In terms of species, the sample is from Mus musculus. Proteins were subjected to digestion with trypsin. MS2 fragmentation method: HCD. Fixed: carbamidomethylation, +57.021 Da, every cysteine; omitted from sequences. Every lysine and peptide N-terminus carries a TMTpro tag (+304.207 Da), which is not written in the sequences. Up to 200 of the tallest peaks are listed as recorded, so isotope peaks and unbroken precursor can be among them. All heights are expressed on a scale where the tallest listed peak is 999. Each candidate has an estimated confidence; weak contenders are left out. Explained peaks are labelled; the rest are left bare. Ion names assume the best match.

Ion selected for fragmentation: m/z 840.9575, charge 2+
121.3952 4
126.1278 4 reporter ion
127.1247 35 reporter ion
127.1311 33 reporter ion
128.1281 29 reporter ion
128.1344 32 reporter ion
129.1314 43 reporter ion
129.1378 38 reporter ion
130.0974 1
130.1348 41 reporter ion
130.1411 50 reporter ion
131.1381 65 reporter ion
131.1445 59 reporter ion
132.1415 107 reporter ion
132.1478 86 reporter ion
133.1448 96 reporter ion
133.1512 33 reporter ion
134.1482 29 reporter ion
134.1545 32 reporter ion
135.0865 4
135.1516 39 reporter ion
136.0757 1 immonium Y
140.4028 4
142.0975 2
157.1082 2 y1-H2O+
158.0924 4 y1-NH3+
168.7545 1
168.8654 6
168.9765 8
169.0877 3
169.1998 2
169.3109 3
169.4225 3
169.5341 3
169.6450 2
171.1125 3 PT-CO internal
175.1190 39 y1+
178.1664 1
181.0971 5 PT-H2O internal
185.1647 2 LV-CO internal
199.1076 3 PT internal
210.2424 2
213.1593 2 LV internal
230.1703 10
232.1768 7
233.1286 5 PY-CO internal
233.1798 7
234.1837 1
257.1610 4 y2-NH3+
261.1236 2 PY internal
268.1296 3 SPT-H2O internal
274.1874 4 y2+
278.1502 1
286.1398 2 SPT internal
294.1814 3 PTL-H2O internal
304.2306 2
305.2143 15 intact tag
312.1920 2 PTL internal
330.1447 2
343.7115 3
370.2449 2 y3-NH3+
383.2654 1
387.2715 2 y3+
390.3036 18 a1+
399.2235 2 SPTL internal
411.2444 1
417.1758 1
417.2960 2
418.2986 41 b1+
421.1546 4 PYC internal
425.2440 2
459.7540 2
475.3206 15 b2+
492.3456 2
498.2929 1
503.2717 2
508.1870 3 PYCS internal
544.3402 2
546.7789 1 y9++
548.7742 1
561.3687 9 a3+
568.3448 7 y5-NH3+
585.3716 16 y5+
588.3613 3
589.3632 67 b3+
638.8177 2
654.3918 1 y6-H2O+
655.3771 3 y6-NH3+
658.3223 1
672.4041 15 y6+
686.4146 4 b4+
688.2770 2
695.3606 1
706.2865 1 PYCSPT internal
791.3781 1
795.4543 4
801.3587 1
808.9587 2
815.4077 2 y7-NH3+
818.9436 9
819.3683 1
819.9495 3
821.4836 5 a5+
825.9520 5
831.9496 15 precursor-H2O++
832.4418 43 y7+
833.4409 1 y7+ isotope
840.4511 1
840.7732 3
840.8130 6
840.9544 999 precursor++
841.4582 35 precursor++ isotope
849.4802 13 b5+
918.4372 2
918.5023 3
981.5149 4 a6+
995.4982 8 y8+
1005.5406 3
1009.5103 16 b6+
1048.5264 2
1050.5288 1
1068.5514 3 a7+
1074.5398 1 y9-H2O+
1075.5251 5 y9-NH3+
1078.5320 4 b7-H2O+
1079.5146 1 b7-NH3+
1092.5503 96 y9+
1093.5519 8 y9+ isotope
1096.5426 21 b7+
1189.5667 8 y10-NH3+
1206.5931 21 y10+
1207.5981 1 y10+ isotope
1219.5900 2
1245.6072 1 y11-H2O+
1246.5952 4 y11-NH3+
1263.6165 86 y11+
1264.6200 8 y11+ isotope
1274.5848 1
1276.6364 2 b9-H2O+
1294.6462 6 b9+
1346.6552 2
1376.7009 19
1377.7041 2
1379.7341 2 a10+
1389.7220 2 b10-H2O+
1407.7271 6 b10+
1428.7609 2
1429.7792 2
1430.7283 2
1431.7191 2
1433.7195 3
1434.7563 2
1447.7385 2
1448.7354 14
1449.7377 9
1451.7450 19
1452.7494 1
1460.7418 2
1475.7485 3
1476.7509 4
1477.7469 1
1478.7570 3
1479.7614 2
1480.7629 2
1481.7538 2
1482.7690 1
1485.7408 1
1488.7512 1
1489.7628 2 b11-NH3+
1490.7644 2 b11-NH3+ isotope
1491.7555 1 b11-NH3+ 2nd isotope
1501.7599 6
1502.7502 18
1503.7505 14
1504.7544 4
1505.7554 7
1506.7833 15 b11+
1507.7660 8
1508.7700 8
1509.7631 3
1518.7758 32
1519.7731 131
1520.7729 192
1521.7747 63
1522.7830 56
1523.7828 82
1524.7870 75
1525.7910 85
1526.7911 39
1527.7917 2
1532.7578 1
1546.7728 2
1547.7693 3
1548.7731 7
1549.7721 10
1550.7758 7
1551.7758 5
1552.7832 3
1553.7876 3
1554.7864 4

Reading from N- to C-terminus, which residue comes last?
R = arginine.

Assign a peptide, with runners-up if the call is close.
LGNPYCSPTLVR
Reliability: 0.99
Not ruled out: none close

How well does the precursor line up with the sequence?
Compared with the calculated m/z (840.9568), the error amounts to +0.9 ppm.